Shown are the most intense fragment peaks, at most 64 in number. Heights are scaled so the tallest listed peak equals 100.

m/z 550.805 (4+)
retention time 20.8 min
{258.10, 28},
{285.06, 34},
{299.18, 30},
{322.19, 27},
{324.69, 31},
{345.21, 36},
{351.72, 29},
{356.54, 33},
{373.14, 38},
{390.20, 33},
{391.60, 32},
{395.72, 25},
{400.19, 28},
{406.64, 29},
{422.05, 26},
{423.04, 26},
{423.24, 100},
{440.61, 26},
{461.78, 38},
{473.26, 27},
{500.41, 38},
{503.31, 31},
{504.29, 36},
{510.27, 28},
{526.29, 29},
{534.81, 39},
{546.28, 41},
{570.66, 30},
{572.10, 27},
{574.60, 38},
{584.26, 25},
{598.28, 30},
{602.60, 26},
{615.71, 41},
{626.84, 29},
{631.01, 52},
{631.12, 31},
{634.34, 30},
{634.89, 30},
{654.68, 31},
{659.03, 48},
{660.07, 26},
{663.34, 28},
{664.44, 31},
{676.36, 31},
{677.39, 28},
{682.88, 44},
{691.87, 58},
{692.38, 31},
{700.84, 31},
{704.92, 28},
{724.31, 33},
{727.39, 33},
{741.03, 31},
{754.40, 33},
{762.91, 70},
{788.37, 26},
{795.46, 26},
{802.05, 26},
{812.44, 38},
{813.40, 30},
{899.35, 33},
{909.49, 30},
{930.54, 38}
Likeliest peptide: IAHTPGVAADLSHIETRANVK (very likely, 90%)
Modified residues: none; Elemental formula: C95H158N30O30; Share of listed intensity explained: 23%; Source protein: Malate dehydrogenase, mitochondrial (Mdh2, P08249); Protein positions: 58-78; Protein's organism: Mus musculus
Ion assignments: {"423.24": "b4", "762.91": "y14(2+)", "691.87": "y12(2+)", "682.88": "y12-H2O(2+)", "930.54": "y8", "812.44": "y15(2+)", "356.54": "y9(3+)", "727.39": "y13(2+)", "754.40": "y14-NH3(2+)", "692.38": "b14(2+)", "322.19": "b3"}

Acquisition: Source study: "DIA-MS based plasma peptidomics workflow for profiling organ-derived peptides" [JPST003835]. Origin (species): Mus musculus. Recorded for this sample: material: kidney; extract: endogenous peptide extract. Undigested sample; no protease applied. The peptides were measured on timsTOF HT.